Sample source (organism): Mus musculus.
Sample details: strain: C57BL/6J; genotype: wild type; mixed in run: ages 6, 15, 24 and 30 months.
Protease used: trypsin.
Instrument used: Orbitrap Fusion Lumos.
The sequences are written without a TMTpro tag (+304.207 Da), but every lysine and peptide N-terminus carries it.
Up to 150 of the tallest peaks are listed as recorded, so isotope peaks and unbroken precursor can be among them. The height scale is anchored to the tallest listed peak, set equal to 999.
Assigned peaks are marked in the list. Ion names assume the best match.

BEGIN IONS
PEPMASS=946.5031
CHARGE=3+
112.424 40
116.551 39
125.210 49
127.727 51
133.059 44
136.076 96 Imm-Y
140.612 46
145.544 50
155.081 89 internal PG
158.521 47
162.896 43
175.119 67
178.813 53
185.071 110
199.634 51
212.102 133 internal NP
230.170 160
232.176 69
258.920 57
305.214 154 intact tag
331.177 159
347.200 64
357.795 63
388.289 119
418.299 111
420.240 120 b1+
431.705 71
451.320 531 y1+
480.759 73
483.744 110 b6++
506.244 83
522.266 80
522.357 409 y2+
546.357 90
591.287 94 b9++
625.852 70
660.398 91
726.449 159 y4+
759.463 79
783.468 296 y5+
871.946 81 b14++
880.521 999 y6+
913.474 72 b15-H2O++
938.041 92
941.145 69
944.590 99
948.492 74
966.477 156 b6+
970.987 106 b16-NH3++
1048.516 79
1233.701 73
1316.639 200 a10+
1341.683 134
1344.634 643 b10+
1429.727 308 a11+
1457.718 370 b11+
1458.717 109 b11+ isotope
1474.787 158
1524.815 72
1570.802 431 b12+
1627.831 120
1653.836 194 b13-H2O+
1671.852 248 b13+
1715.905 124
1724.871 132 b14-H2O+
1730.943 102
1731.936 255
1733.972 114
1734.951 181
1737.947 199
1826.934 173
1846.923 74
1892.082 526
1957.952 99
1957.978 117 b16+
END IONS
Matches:
1. DSSRTDSGAYILTATNPGGFAK | 99%
Mods: only the fixed ones; Mass error: +0.8 ppm; Protein: Titin (Ttn, A2ASS6); Position in protein: 23312-23333; Precursor neutral mass: 2836.487 Da; Residues the ladder does not order: S2-D6, S7-A9, T15-N16, G19-F20